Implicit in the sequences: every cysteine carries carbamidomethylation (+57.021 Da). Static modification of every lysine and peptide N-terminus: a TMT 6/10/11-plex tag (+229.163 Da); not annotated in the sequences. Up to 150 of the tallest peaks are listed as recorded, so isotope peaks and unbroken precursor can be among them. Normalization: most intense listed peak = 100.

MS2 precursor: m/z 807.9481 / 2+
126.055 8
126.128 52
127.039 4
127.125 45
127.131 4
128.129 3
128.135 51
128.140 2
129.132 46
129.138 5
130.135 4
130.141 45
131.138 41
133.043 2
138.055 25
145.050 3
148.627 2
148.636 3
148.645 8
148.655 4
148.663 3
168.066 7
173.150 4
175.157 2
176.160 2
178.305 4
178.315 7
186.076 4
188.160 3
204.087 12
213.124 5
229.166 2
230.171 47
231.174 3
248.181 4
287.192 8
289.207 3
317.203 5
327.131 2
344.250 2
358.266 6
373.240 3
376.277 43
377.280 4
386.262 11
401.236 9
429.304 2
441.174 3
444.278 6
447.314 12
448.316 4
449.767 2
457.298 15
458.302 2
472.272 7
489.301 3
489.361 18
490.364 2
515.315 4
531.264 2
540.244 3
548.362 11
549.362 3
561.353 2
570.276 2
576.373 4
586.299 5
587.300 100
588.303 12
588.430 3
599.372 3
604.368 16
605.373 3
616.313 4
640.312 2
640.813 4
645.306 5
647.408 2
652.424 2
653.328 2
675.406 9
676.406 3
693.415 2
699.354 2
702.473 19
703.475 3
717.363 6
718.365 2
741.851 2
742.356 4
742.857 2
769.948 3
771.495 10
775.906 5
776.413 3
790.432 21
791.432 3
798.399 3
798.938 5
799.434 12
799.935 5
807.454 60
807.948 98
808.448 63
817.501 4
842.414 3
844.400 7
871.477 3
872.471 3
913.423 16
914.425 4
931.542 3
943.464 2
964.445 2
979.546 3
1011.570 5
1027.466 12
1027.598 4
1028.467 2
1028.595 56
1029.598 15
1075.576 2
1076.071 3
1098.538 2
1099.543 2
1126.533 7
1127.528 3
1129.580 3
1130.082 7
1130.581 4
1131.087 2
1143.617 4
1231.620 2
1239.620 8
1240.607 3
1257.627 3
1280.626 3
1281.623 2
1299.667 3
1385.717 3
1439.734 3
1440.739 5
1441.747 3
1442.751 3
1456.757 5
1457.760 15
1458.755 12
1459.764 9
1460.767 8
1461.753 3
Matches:
* GNADPNN(deam)NVLK [very strong]
Formula: C63[13C]8H117N17[15N]2O23
Monoisotopic mass: 1613.8779 Da
Cleavages seen: 10 of 10
Neutral mass: 1613.882 Da
Residues whose order the peaks leave open: none
Identified fragments: [(376.277, "y1"), (489.361, "y2"), (588.430, "y3"), (702.473, "y4"), (817.501, "y5"), (931.542, "y6"), (1028.595, "y7"), (1143.617, "y8"), (287.192, "b1"), (401.236, "b2"), (472.272, "b3"), (587.300, "b4"), (798.399, "b6"), (913.423, "b7"), (1027.466, "b8"), (1126.533, "b9"), (1239.620, "b10"), (358.266, "y1-H2O"), (1011.570, "y7-NH3"), (570.276, "b4-NH3"), (373.240, "a2"), (444.278, "a3"), (1098.538, "a9"), (798.938, "prec-H2O++"), (799.434, "prec-NH3++"), (807.948, "prec++"), (327.131, "int DPN"), (441.174, "int PNN(deam)N"), (540.244, "int PNN(deam)NV"), (653.328, "int PNN(deam)NVL"), (230.171, "cleaved tag"), (126.128, "reporter ion"), (127.125, "reporter ion"), (127.131, "reporter ion"), (128.129, "reporter ion"), (128.135, "reporter ion"), (128.140, "reporter ion"), (129.132, "reporter ion"), (129.138, "reporter ion"), (130.135, "reporter ion"), (130.141, "reporter ion"), (131.138, "reporter ion"), (231.174, "cleaved tag isotope"), (377.280, "y1 isotope"), (490.364, "y2 isotope"), (588.303, "b4 isotope"), (703.475, "y4 isotope"), (799.935, "prec-NH3++ isotope"), (808.448, "prec++ isotope"), (914.425, "b7 isotope"), (1028.467, "b8 isotope"), (1029.598, "y7 isotope"), (1099.543, "a9 isotope"), (1127.528, "b9 isotope")]

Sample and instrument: Derived from Arabidopsis thaliana. Recorded for this sample: strain: Col-4; material: seedlings; genotype: wild type; medium: half-strength Murashige and Skoog, 1% sucrose, agar; fraction: 5. Digestion: trypsin. MS instrument: Orbitrap Fusion Lumos | fragmentation: HCD.